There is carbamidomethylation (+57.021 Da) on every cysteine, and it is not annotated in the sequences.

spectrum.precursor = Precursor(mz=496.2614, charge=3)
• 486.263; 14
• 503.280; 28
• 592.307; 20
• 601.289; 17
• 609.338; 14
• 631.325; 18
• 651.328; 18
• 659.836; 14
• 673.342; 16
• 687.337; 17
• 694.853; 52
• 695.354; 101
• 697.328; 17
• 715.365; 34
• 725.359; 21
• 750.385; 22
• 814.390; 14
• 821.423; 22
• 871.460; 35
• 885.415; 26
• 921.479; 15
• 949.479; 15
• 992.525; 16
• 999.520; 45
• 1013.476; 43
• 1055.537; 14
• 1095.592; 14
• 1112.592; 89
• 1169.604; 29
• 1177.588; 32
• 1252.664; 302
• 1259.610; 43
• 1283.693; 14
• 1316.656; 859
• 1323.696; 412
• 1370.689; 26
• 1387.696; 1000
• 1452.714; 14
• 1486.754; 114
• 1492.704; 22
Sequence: VAGM[Oxidation]LQRPDQLDK
Posterior probability: 99%
Modifications: oxidation on M4
Chemical formula: C62H107N19O21S
Monoisotopic mass: 1485.7610 Da
Intensity explained: 80%
Backbone bonds with an ion: 7 of 12
Peaks accounted for:
y4: 503.280
y6: 715.365
y7: 871.460
y8: 999.520
y9: 1112.592
y11-CH4SO: 1252.664
y11: 1316.656
y12-CH4SO: 1323.696
y12: 1387.696
prec: 1486.754

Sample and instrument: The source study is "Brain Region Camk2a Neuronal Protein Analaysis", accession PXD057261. Species of origin: Mus musculus. Experimental condition: extract: BONCAT-labelled protein enrichment (DBCO beads). Enzyme: trypsin. Measurements were performed with timsTOF Pro as the instrument.